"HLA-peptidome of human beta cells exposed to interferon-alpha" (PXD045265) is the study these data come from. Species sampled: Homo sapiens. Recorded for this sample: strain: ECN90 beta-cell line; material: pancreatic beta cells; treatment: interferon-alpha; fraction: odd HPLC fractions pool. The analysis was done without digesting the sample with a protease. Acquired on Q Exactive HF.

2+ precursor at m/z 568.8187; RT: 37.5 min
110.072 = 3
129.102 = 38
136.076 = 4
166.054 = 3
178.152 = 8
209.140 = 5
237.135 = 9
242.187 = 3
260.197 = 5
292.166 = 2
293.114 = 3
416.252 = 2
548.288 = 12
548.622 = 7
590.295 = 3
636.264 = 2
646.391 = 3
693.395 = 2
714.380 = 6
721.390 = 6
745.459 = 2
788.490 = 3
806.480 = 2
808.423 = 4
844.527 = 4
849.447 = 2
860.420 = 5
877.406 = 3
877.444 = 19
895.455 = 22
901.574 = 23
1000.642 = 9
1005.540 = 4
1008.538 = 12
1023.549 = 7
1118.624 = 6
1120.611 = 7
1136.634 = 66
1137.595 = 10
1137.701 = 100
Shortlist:
1. KLSSPSNYKL [99%]
Molecular formula: C51H85N13O16
Mass error: -0.8 ppm
Protein match: Interferon-induced protein with tetratricopeptide repeats 5 (IFIT5, Q13325)
Location: 126-135
Taxon: Homo sapiens
What each peak is:
260.197 → y2 +KL
721.390 → y6
808.423 → y7 +S
895.455 → y8 +S
1008.538 → y9 +L
242.187 → b2 +KL
416.252 → b4 +SS
714.380 → b7 +PSN
877.444 → b8 +Y
1005.540 → b9 +K
860.420 → b8-NH3
849.447 → a8
1136.634 → prec
590.295 → int PSNYK
136.076 → imm. Y